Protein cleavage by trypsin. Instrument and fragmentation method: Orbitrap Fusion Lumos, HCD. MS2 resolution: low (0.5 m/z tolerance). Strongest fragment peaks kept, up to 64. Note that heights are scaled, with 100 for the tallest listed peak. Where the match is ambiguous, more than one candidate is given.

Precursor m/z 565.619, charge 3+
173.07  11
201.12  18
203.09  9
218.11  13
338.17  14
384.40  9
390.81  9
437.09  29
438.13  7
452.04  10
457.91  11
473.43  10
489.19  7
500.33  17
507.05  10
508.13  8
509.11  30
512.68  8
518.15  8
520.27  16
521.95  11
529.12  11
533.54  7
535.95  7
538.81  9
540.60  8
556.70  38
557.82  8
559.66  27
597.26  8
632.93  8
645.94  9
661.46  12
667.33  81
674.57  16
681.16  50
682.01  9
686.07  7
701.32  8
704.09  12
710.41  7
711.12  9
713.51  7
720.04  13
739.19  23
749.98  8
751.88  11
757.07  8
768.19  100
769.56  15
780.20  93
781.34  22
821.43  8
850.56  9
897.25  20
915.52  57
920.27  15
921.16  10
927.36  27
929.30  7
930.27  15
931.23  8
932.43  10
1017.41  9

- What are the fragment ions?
  338.17 -> y(2) | 437.09 -> y(3) | 681.16 -> y(5) | 768.19 -> y(6) | 915.52 -> y(7) | 520.27 -> b(4) | 667.33 -> b(5) | 780.20 -> b(6) | 390.81 -> b(6)²⁺ | 927.36 -> b(7) | 751.88 -> b(12)-H2O²⁺ | 556.70 -> b(9)-H2O²⁺ or b(9)-NH3²⁺ | 559.66 -> p-H2O³⁺ | 438.13 -> y(3) M+1 | 682.01 -> y(5) M+1 | 781.34 -> b(6) M+1

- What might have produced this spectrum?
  {"KYDLFLFSDEVYR": "99%"}

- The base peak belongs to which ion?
  Assignment for m/z 768.19: y(6), i.e. the last 6 residues (SDEVYR), charge 1+.